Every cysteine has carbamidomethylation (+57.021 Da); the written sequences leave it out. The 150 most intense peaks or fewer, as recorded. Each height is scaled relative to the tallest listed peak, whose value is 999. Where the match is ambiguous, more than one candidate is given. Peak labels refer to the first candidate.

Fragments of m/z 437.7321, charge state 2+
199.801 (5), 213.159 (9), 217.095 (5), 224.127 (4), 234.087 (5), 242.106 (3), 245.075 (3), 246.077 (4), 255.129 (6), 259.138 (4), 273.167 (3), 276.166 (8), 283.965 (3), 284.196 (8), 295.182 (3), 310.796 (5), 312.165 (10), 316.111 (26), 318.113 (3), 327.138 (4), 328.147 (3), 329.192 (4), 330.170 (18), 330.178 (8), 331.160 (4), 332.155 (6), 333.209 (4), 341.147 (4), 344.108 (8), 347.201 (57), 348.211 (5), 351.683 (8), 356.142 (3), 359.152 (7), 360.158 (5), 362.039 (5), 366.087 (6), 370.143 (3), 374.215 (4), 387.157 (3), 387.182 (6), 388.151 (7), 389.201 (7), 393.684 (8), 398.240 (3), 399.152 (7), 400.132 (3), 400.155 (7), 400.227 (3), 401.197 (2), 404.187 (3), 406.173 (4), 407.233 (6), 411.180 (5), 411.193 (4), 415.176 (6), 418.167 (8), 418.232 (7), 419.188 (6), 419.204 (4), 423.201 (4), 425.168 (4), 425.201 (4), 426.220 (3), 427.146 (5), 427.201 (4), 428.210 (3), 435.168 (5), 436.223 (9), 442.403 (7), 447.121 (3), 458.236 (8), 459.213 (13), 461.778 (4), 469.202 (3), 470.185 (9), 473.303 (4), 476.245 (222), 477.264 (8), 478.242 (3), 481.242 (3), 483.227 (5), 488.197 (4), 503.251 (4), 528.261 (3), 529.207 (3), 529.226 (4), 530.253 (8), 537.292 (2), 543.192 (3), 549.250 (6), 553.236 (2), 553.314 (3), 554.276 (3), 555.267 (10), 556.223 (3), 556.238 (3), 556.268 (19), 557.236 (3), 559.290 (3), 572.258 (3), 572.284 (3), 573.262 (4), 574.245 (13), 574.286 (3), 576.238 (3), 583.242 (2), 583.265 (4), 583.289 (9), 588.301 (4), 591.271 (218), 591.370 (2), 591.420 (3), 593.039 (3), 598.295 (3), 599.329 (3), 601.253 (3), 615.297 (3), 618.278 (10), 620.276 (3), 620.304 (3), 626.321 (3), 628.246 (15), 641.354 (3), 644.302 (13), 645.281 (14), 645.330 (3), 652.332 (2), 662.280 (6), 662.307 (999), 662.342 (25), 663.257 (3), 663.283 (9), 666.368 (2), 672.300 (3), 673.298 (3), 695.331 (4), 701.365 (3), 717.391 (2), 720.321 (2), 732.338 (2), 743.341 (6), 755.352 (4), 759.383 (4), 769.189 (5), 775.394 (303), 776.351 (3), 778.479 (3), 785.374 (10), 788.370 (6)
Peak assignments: 276.166 = y2; 347.201 = y3; 476.245 = y4; 591.271 = y5; 662.307 = y6; 775.394 = y7; 213.159 = b2; 284.196 = b3; 528.261 = b5; 259.138 = y2-NH3; 329.192 = y3-H2O; 330.178 = y3-NH3; 458.236 = y4-H2O; 459.213 = y4-NH3; 573.262 = y5-H2O; 574.245 = y5-NH3; 644.302 = y6-H2O; 645.281 = y6-NH3; 245.075 = internal DE; 316.111 = internal ADE
Possible peptides:
  VLADEATR (0.99)
Modifications: none | Monoisotopic mass: 873.4556 Da | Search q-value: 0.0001 | Measured neutral mass: 873.450 Da | Order taken from the database: T7-R8

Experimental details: This sample is of Caulobacter vibrioides NA1000 origin. Enzyme used for proteolysis: trypsin. Spectra from timsTOF Pro.